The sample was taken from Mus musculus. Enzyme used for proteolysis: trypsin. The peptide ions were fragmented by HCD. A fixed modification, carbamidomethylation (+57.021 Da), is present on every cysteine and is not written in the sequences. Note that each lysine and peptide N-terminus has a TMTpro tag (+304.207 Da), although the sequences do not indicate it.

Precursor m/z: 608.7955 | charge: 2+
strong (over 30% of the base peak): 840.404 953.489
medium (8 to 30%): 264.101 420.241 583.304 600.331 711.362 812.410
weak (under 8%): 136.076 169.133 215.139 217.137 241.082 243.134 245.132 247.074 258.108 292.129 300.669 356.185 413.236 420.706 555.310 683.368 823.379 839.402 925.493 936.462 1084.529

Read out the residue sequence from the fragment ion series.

Taking the precursor at m/z 608.7955 with its charge of 2+, we get a neutral mass of 1215.576 Da.

Starting from a proton (1.007), the b series reads from the N-terminus:
b1 420.241: +419.234 = D with the terminal +304.21
b2 583.304: +163.063 = Y
b3 711.362: +128.058 = Q
b4 840.404: +129.042 = E
b5 953.489: +113.085 = L/I
b6 1084.529: +131.040 = M
From the last b ion to the whole peptide (MH+, less water): 114.04 = N

The matching sequence is DYQELMN, which has a calculated mass of 1215.577 Da. These steps cannot tell L from I.

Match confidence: confident
Peak labels:
840.404,b4
953.489,b5
711.362,b3
583.304,b2
420.241,b1
264.101,y2
812.410,a4
925.493,a5
136.076,immonium Y
247.074,y2-NH3
1084.529,b6
217.137,LM-CO internal
683.368,a3
245.132,LM internal
258.108,QE internal
823.379,b4-NH3
555.310,a2
936.462,b5-NH3
243.134,EL internal
215.139,EL-CO internal
292.129,YQ internal